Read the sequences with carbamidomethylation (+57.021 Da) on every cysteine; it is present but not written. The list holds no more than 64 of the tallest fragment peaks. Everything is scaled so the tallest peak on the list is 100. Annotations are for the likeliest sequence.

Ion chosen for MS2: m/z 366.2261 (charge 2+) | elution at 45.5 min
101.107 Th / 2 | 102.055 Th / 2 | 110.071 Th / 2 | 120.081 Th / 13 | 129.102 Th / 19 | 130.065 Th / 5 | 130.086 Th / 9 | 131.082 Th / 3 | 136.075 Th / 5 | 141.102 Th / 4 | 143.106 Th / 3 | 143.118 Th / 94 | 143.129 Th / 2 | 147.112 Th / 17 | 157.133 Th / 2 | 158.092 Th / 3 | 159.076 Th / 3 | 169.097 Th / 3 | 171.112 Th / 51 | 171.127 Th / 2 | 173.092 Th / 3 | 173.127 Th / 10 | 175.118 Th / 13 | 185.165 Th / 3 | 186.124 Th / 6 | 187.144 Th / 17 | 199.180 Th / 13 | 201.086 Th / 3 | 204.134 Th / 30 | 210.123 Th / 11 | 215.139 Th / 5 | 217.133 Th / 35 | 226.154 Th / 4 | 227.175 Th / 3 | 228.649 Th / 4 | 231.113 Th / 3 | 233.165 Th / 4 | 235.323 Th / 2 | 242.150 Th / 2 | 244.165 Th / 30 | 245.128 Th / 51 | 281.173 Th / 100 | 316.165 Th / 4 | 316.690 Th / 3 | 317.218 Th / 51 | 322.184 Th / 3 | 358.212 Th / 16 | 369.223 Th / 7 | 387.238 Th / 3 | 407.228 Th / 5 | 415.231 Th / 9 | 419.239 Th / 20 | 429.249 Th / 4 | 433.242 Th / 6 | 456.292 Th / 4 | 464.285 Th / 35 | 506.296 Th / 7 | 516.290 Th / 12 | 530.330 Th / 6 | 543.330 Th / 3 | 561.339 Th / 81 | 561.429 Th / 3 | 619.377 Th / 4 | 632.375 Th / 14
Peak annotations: 147.112: y1 | 204.134: y2 | 317.218: y3 | 464.285: y4 | 561.339: y5 | 281.173: y5++ | 632.375: y6 | 316.690: y6++ | 171.112: b2 | 415.231: b4 | 129.102: y1-H2O | 130.086: y1-NH3 | 186.124: y2-H2O | 143.118: a2 | 387.238: a4 | 141.102: int. AP-CO | 169.097: int. AP | 217.133: int. PF-CO | 245.128: int. PF | 316.165: int. APF | 358.212: int. PFL | 429.249: int. APFL | 101.107: imm K | 120.081: imm F
Proposed sequence: VAPFLGK
Match confidence: very high, 99%
Mods: none
Chemical formula: C36H58N8O8
Calculated monoisotopic mass: 730.4378 Da
Intensity explained: 73%
Backbone bonds with an ion: 6 of 6
Protein: Nicalin (AXG93_1748s1170, A0A176VKH5)
Location: 465-471
Organism: Marchantia polymorpha
Order not shown by the fragments: none

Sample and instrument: Origin (species): Marchantia polymorpha. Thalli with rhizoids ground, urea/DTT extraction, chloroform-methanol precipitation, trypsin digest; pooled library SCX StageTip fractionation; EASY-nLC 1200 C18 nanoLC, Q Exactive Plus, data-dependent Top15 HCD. Sample conditions: run type: fraction series; material: thallus with rhizoids; pooled conditions: Tak-1, Tak-2, Mpfer-1, Mpmri-1; extract: strong cation exchange fractionation; fraction: SCX fraction 7. The protein sample was treated with trypsin for digestion. For these measurements the instrument was Q Exactive Plus and fragmentation was done by HCD.